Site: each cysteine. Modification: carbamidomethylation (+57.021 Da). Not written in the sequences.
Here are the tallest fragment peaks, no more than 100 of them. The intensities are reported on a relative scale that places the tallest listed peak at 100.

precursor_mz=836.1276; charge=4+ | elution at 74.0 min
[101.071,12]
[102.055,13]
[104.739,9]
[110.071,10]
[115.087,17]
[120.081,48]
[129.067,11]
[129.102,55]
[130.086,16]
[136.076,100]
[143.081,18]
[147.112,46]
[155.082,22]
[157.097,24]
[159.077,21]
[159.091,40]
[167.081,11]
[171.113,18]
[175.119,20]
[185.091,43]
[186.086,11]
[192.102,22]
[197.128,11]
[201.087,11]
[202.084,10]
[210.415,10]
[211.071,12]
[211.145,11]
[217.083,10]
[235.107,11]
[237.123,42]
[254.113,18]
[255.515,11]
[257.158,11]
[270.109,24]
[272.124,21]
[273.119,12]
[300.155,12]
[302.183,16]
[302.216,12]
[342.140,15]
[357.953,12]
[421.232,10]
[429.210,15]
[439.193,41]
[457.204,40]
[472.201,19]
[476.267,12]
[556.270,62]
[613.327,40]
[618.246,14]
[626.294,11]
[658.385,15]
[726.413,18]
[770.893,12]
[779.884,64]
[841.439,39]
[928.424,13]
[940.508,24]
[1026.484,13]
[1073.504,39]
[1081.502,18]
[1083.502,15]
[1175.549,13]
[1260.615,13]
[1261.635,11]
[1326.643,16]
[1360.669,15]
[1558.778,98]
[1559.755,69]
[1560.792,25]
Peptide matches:
- [+42.0106]-ASSM[+15.9949]SM[+15.9949]NETGASPSSGGAVPTTGDFVDLHELSK: fairly confident, 90%
PTMs: acetylation on the N-terminus, oxidation on M4 and oxidation on M6 | Molecular formula: C137H217N37O56S2 | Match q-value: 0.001 | Observed mass: 3340.481 Da
Fragment matches:
mz,ion
147.112,y1
476.267,y4
613.327,y5
726.413,y6
841.439,y7
940.508,y8
1360.669,y12
1558.778,y14
779.884,y14++
201.087,b2
129.102,y1-H2O
130.086,y1-NH3
770.893,y14-H2O++
270.109,b3-H2O
186.086,internal-GGA
202.084,internal-SGG
254.113,internal-SPS-H2O
272.124,internal-SPS
273.119,internal-SGGA
300.155,internal-PTT
457.204,internal-PSSGGA
472.201,internal-PTTGD
102.055,imm E
110.071,imm H
120.081,imm F

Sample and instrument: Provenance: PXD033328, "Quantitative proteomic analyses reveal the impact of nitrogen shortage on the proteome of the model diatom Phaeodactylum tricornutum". The sample under study is from Phaeodactylum tricornutum. Experimental condition: strain: Pt1 CCMP2561; material: cells; time: 7 days. Protease for the digest: trypsin. The mass spectrometer used was Q Exactive HF, with HCD as the fragmentation method.